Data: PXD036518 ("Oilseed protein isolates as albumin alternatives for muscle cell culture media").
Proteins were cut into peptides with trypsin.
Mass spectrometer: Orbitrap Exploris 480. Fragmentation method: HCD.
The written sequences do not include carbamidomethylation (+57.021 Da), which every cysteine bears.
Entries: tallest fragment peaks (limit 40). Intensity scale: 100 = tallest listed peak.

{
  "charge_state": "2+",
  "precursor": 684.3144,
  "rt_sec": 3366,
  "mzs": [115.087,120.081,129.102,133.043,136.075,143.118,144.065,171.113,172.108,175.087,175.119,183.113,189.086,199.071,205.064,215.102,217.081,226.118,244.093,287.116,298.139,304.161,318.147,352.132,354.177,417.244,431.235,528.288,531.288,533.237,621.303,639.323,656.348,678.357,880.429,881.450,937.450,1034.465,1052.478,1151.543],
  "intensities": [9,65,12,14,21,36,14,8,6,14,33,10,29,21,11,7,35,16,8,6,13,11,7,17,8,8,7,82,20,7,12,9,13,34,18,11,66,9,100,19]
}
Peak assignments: 175.119 y1+, 304.161 y2+, 417.244 y3+, 531.288 y4+, 678.357 y5+, 880.429 y6+, 937.450 y7+, 1052.478 y8+, 1151.543 y9+, 217.081 b2+, 1034.465 y8-H2O+, 199.071 b2-H2O+, 298.139 b3-H2O+, 189.086 a2+, 215.102 int. VD, 120.081 Imm-F
Top candidate: DTVDGW[+15.9949]FNIER (probable)
Modified residues: oxidation on W6; Elemental formula: C60H86N16O21; Explained intensity: 58%; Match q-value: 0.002